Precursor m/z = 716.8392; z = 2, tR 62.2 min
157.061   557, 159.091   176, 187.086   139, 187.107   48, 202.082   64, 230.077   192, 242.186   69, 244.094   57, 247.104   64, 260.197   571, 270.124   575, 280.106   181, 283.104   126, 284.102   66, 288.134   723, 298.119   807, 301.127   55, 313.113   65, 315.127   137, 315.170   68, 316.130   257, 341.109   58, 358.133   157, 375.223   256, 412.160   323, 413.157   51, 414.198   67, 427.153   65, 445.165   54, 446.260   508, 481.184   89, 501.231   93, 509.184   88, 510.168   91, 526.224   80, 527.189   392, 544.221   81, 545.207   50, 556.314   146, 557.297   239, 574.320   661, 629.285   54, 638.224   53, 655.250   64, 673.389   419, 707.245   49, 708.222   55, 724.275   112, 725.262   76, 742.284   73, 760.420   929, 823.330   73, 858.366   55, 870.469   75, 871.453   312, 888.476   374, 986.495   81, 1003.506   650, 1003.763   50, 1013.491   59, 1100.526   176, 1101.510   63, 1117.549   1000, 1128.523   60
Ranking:
* EWNDQSVQADIK	very strong, 99%
Modified residues: none
Formula: C61H93N17O23
Theoretical neutral mass: 1431.6630 Da
Explained intensity: 74%
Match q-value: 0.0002
Organism: Ramazzottius varieornatus
Residues the ladder does not order: E1-W2, I11-K12
Marked peaks:
ion	m/z
imm. W	159.091
SV internal	187.107
ND-CO internal	202.082
ND internal	230.077
y(2)-H2O	242.186
DQ internal	244.094
y(2)	260.197
a(2)	288.134
b(2)-H2O	298.119
WN internal	301.127
b(2)	316.130
NDQ internal	358.133
y(3)	375.223
b(3)-H2O	412.160
VQAD internal	414.198
NDQS internal	445.165
y(4)	446.260
b(4)-H2O	527.189
y(5)-H2O	556.314
y(5)-NH3	557.297
y(5)	574.320
b(5)-H2O	655.250
y(6)	673.389
b(6)-H2O	742.284
y(7)	760.420
y(8)-H2O	870.469
y(8)-NH3	871.453
y(8)	888.476
y(9)	1003.506
y(10)-NH3	1100.526
y(10)	1117.549

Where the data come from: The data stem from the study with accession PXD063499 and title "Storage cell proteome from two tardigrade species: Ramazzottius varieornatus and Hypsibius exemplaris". The study's record names Ramazzottius varieornatus and Hypsibius exemplaris. Recorded for this sample: material: storage cells; treatment: starved 48 h. Peptides were generated by digestion with trypsin. The peptide ions were fragmented by HCD; the mass spectrometer was Orbitrap Exploris 480.